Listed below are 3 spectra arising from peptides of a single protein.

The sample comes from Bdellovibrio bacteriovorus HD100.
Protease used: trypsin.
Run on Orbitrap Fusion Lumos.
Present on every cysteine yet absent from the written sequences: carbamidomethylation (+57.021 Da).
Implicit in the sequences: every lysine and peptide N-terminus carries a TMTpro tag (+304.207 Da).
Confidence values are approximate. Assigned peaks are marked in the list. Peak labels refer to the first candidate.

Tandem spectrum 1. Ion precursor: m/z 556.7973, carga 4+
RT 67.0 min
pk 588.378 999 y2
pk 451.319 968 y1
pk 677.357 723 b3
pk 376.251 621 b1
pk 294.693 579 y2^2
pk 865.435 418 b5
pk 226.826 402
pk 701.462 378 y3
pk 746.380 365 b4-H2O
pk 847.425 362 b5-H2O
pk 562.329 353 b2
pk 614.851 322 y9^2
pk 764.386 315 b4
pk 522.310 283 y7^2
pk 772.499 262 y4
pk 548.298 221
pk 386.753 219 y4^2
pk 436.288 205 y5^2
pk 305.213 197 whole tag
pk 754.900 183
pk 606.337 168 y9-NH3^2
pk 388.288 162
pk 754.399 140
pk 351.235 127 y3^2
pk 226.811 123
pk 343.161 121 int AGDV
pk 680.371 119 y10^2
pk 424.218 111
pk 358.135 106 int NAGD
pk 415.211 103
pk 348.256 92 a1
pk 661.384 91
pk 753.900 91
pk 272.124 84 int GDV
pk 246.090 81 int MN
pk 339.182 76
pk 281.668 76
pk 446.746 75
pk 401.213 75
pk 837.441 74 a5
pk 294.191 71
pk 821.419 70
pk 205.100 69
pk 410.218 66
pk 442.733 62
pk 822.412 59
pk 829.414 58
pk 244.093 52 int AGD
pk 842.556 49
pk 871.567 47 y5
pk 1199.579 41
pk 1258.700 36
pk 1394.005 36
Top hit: AWDSTMNAGDVALHK
How sure: confident

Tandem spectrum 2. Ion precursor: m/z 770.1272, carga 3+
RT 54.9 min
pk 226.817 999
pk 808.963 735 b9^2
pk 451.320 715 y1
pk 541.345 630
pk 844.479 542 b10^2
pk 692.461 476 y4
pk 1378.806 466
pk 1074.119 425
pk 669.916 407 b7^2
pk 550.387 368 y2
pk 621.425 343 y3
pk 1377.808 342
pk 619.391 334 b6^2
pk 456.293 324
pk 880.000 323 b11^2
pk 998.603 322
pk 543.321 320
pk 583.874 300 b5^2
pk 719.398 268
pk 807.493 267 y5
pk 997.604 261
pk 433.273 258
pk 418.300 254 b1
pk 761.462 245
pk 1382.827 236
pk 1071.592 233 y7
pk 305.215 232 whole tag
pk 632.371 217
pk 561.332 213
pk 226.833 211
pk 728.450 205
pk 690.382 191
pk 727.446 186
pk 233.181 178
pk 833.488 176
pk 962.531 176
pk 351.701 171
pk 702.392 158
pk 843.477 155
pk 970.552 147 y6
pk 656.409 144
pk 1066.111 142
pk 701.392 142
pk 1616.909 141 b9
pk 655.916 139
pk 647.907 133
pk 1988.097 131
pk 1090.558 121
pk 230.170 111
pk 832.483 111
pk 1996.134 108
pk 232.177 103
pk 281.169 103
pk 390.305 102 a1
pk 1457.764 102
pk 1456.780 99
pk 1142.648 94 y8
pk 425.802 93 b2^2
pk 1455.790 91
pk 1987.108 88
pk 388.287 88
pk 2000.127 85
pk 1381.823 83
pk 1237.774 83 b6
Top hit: IKTSQATYDAAVK
How sure: confident

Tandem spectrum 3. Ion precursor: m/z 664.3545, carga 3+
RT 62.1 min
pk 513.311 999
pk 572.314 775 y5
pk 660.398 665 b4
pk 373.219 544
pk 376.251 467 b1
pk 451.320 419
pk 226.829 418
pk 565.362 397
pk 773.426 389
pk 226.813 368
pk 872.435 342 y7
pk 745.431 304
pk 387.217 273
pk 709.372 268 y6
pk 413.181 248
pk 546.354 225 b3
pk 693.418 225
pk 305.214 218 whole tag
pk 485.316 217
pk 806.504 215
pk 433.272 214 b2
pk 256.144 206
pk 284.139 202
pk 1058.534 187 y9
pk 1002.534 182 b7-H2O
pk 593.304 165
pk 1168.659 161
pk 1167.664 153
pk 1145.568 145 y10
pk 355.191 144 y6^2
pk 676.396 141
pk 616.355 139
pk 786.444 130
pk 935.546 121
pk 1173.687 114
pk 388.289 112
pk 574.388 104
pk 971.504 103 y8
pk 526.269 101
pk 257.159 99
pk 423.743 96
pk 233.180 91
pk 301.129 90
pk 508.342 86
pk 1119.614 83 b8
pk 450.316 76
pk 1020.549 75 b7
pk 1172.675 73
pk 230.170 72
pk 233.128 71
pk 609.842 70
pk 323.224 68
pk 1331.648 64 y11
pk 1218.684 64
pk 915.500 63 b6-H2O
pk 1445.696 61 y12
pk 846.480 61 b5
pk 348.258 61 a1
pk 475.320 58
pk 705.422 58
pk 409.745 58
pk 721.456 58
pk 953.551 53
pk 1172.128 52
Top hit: AGINWSSVYHPQATR
How sure: confident

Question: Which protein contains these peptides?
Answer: Uncharacterized protein (Bd2212, Q6ML11).

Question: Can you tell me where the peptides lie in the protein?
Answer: AWDSTMNAGDVALHK (245-259), IKTSQATYDAAVK (494-506), AGINWSSVYHPQATR (886-900).

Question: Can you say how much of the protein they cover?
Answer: 43 of 995 residues (4%).